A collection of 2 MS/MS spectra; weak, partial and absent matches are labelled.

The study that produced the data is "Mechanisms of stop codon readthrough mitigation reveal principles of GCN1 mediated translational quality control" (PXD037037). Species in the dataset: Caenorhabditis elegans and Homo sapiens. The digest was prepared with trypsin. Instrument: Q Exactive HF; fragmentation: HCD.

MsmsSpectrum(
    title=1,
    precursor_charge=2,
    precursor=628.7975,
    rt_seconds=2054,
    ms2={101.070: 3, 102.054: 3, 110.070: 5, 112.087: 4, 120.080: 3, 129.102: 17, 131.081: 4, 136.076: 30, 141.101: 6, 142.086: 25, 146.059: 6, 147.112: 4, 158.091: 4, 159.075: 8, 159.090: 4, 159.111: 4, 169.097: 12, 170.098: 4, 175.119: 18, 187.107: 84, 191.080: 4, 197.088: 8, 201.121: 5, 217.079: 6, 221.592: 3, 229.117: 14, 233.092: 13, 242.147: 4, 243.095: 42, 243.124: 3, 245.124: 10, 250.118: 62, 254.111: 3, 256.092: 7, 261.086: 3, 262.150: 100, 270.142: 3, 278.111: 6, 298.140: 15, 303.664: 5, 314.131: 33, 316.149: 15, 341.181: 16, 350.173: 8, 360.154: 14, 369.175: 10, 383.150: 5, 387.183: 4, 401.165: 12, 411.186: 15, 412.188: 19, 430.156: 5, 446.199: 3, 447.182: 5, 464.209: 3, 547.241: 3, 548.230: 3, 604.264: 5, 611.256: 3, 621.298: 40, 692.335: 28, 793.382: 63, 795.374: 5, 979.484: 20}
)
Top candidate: NYK(cm)TAPFDSR
Chance of being right: 75%
Lower-ranked matches: other - 25%
Peak labels: 262.15 (y2) | 793.38 (y7) | 250.12 (a2) | 621.30 (y5) | 136.08 (imm(Y)) | 692.34 (y6) | 979.48 (y8) | 175.12 (y1) | 360.15 (y3-NH3) | 169.10 (int(AP)) | 245.12 (y2-NH3) | 350.17 (int(YK(cm))) | 278.11 (b2) | 141.10 (int(AP-CO)) | 447.18 (b3-NH3) | 158.09 (y1-NH3) | 112.09 (imm(R-NH3)) | 120.08 (imm(F)) | 446.20 (b3-H2O) | 261.09 (b2-NH3) | 464.21 (b3) | 548.23 (b4-NH3) | 270.14 (int(TAP))

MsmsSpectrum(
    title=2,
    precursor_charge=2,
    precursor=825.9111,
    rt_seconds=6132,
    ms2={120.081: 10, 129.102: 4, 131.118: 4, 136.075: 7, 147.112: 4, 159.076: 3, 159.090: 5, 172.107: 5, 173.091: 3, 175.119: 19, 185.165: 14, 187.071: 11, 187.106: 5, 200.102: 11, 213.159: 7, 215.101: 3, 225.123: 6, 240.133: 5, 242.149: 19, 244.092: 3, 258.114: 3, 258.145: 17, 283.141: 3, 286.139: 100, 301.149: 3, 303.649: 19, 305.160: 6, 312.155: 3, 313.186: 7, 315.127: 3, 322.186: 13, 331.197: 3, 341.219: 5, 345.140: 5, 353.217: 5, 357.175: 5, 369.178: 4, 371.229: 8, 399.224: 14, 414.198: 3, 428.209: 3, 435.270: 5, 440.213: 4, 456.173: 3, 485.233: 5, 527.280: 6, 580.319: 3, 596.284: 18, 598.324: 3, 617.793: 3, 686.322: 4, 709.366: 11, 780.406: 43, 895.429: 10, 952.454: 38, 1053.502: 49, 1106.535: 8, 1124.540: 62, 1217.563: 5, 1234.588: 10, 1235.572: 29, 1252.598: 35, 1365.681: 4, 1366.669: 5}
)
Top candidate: unassigned